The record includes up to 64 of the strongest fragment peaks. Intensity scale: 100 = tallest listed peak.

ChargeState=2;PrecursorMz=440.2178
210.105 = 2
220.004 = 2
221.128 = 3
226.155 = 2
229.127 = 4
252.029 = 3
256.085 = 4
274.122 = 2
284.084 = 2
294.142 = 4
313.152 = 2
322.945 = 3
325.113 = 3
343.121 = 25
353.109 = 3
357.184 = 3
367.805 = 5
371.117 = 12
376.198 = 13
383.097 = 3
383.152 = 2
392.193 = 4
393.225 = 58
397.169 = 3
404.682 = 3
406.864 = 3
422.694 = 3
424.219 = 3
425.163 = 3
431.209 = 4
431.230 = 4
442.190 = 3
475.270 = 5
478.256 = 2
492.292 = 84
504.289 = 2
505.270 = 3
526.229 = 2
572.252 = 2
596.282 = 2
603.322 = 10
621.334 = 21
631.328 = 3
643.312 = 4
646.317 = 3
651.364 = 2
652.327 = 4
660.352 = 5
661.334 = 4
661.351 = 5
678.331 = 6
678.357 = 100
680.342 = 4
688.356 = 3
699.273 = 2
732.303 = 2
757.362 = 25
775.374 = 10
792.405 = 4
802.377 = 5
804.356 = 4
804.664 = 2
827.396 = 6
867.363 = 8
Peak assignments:
393.225 y3 +FAR
492.292 y4 +V
621.334 y5 +E
678.357 y6 +G
792.405 y7 +N
229.127 y2-NH3
376.198 y3-NH3
475.270 y4-NH3
603.322 y5-H2O
660.352 y6-H2O
661.334 y6-NH3
775.374 y7-NH3
371.117 b4-NH3
431.209 precursor-H2O²⁺
Match: SNGEVFAR (99%)
Modifications: none; Elemental formula: C37H58N12O13; Calculated mass: 878.4246 Da; Intensity explained: 62%; Bonds covered: 5 of 7; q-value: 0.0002; Residues the ladder does not order: F6-R8

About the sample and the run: This one is from Caulobacter vibrioides NA1000. Sample details: strain: NA1000; medium: PYE. The digest was prepared with trypsin. Note that the instrument was timsTOF Pro.